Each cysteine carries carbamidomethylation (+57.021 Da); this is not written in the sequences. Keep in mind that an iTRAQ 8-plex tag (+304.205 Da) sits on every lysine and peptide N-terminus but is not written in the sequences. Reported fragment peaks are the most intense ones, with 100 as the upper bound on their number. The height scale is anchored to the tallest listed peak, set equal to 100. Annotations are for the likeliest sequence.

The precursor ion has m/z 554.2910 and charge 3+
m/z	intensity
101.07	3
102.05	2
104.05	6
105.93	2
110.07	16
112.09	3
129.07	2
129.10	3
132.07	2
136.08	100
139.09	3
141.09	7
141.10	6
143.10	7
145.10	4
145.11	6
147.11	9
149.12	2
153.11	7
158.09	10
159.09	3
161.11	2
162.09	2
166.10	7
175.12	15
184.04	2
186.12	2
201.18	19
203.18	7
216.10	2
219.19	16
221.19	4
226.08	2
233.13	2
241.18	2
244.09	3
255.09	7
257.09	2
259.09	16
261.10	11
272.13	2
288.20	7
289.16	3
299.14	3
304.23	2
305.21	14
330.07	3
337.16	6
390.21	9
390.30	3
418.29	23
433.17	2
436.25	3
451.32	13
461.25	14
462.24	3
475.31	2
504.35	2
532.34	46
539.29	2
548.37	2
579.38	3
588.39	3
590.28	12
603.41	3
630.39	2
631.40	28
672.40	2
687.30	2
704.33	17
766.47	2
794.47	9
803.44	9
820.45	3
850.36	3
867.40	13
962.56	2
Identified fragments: 102.05 [immonium E] | 112.09 [immonium R-NH3] | 136.08 [immonium Y] | 158.09 [y1-NH3] | 175.12 [y1] | 216.10 [TGG internal] | 226.08 [NE-H2O internal] | 244.09 [NE internal] | 272.13 [y3-NH3] | 289.16 [y3] | 390.21 [y4] | 390.30 [a1] | 418.29 [b1] | 461.25 [y5] | 504.35 [a2] | 532.34 [b2] | 590.28 [y6] | 603.41 [a3] | 631.40 [b3] | 687.30 [y7-NH3] | 704.33 [y7] | 766.47 [a4] | 794.47 [b4] | 850.36 [y8-NH3] | 867.40 [y8]
ID: INVYYNEATGGR
Match confidence: near certain, 99%
Modified residues: only the fixed ones
Formula: C66[13C]7H113N20[15N]O23
Precursor mass error: -0.7 ppm
Bond coverage: 10 of 11
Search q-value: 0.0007
Precursor neutral mass: 1659.851 Da
Stretches of unproven order: none

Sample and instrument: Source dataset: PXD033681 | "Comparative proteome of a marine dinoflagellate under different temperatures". The origin of the sample is Prorocentrum donghaiense. Digestion: trypsin. Data were collected with HCD fragmentation on Q Exactive.